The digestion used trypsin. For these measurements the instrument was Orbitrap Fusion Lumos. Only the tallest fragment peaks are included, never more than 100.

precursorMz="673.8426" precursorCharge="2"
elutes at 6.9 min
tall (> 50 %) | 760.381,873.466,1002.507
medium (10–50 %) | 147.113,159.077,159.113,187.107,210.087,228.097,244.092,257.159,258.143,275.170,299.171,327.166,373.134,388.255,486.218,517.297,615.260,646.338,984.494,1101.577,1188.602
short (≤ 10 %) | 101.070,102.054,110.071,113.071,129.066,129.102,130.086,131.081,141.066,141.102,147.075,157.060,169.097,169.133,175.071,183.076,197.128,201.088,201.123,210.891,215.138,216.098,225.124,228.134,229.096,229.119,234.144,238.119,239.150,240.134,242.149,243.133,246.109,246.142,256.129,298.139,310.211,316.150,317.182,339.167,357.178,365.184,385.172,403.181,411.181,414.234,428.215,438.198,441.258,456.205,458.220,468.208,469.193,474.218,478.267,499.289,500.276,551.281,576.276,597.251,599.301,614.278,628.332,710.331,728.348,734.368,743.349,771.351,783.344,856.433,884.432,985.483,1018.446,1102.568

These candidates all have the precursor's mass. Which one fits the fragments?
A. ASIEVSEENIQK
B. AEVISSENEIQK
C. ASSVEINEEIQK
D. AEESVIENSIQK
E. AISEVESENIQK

ASSVEINEEIQK (C).

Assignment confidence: 99%
Explained peaks: imm Q at 101.070, imm E at 102.054, y1-H2O at 129.102, y1-NH3 at 130.086, a2 at 131.081, b2-H2O at 141.066, internal SS-CO at 147.075, y1 at 147.113, internal SS-H2O at 157.060, b2 at 159.077, internal SV-CO at 159.113, internal SV-H2O at 169.097, internal SS at 175.071, internal SV at 187.107, internal VE-CO at 201.123, internal EI-CO at 215.138, internal NE-CO at 216.098, internal EI-H2O at 225.124, b3-H2O at 228.097, internal IN at 228.134, internal VE at 229.119, internal IQ at 242.149, internal EI at 243.133, internal NE at 244.092, b3 at 246.109, y2-H2O at 257.159, y2-NH3 at 258.143, y2 at 275.170, internal SVE-H2O at 298.139, internal SVE at 316.150, b4-H2O at 327.166, internal EIN-H2O at 339.167, internal EIN at 357.178, internal NEE at 373.134, y3 at 388.255, internal SSVE at 403.181, b5-H2O at 456.205, b5 at 474.218, internal EINE at 486.218, y4-H2O at 499.289, y4 at 517.297, y5-H2O at 628.332, y5 at 646.338, y6-NH3 at 743.349, y6 at 760.381, y7-NH3 at 856.433, y7 at 873.466, y8-H2O at 984.494, y8-NH3 at 985.483, y8 at 1002.507, y9 at 1101.577, y10 at 1188.602